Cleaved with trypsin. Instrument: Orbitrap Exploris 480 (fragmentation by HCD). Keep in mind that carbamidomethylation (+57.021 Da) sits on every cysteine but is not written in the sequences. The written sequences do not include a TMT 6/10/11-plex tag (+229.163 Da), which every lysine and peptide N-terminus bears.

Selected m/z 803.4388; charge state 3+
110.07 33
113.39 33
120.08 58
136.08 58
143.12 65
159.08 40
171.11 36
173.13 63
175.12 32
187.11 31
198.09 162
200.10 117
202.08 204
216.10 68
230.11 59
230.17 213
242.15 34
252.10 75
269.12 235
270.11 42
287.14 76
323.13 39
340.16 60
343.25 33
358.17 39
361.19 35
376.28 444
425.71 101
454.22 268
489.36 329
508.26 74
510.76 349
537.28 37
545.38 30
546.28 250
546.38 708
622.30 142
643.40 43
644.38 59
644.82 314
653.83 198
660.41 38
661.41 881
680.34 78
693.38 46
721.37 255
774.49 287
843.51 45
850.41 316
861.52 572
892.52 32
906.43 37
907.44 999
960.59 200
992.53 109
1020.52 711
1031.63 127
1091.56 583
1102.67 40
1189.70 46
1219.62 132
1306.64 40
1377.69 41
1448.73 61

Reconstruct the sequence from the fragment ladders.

The neutral mass is 2407.295 Da for the 3+ precursor at m/z 803.4388.

Beginning at water plus a proton (19.018), read the y ions from the C-terminus:
y1 376.28: +357.26 = K(+229.16)
y2 489.36: +113.08 = L/I
y3 546.38: +57.02 = G
y4 661.41: +115.03 = a gap consistent with D
y5 774.49: +113.08 = L/I
y6 861.52: +87.03 = S
y7 960.59: +99.07 = V
y8 1031.63: +71.04 = A
y9 1102.67: +71.04 = A
y10 1189.70: +87.03 = S
Difference between MH+ and the last y ion: 1218.60 = a gap that this step does not resolve

With a proton (1.007) as the starting point, the b ladder from the N-terminus reads:
b2 508.26: +507.25 = a gap, perhaps D + Y, or F + M, or M + M(+15.99), after taking off the terminal +229.16
b3 622.30: +114.04 = N
b4 721.37: +99.07 = V
b5 850.41: +129.04 = E
b6 907.44: +57.03 = G
b7 1020.52: +113.08 = L/I
b8 1091.56: +71.04 = A
b9 1219.62: +128.06 = Q
b10 1306.64: +87.02 = S
b11 1377.69: +71.05 = A
b12 1448.73: +71.04 = A

What the steps support is (507.25 Da)NVEGLAQSAAVSL(115.03 Da)GLK; they leave the rest open. I and L are not distinguished.

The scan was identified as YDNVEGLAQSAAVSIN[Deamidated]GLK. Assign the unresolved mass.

507.25: [TMT6plex]-YD, 507.253 by calculation
115.03: N[Deamidated], 115.027 by calculation
The peptide's calculated mass is 2407.300 Da.

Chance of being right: 99%
Assignments: 907.44 b6+, 661.41 y4+, 1020.52 b7+, 546.38 y3+, 1091.56 b8+, 861.52 y6+, 376.28 y1+, 489.36 y2+, 850.41 b5+, 774.49 y5+, 721.37 b4+, 269.12 int(AQS-H2O), 230.17 cleaved tag, 960.59 y7+, 198.09 int(QS-H2O), 622.30 b3+, 1219.62 b9+, 1031.63 y8+, 200.10 int(AQ), 992.53 a7+, 287.14 int(AQS), 508.26 b2+, 216.10 int(QS), 143.12 int(GL-CO), 1448.73 b12+, 644.38 y4-NH3+, 230.11 int(SAA), 136.08 imm(Y), 693.38 a4+, 1189.70 y10+, 843.51 y6-H2O+, 643.40 y4-H2O+, 1377.69 b11+, 1102.67 y9+, 1306.64 b10+, 159.08 int(SA), 358.17 int(AQSA), 171.11 int(GL), 242.15 int(GLA), 187.11 int(VS)